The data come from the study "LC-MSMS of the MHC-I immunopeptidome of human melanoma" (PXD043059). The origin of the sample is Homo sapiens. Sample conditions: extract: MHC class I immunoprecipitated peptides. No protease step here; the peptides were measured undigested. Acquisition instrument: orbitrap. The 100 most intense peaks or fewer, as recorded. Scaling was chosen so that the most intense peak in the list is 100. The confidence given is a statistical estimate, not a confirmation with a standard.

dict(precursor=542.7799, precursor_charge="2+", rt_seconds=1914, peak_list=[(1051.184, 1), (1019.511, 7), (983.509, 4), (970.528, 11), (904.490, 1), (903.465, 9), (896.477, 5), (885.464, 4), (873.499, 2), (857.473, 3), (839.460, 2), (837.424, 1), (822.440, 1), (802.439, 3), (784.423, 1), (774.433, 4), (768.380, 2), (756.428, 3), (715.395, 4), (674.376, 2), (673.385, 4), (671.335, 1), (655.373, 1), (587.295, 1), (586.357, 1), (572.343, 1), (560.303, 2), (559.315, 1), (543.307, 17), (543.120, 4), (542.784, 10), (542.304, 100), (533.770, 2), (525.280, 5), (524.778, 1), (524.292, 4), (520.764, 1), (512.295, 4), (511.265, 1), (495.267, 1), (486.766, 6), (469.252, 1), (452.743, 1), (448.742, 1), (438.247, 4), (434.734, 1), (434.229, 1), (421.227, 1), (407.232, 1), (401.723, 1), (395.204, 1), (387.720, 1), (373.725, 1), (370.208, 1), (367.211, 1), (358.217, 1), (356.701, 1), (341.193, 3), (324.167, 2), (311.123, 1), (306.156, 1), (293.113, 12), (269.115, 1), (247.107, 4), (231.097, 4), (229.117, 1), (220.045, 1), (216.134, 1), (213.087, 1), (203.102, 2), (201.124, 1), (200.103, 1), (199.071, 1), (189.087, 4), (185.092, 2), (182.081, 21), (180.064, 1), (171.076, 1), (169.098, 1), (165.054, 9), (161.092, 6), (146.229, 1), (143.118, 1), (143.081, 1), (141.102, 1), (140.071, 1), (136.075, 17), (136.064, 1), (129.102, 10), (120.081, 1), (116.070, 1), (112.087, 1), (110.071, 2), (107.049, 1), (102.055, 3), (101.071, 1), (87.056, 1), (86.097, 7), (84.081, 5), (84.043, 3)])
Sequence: TSKKDLTEY
Match probability: 0.99
Modifications: none
Precursor mass error: +0.4 ppm
Share of listed intensity explained: 34%
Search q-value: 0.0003
From protein: Heterogeneous nuclear ribonucleoprotein D-like (HNRNPDL, O14979)
Position in protein: 159-167
Species: Homo sapiens
Neutral mass: 1083.545 Da
Residues the ladder does not order: K4-D5
Peak assignments: {"182.081": "y1", "311.123": "y2", "768.380": "y6", "896.477": "y7", "448.742": "y7++", "983.509": "y8", "189.087": "b2", "560.303": "b5", "673.385": "b6", "774.433": "b7", "387.720": "b7++", "903.465": "b8", "293.113": "y2-H2O", "171.076": "b2-H2O", "655.373": "b6-H2O", "756.428": "b7-H2O", "885.464": "b8-H2O", "161.092": "a2", "533.770": "prec-H2O++", "201.124": "internal DL-CO", "203.102": "internal TE-CO", "213.087": "internal TE-H2O", "216.134": "internal SK", "229.117": "internal DL", "231.097": "internal TE", "84.043": "E-H2O immonium", "84.081": "K-NH3 immonium", "86.097": "L/I immonium", "102.055": "E immonium", "136.075": "Y immonium"}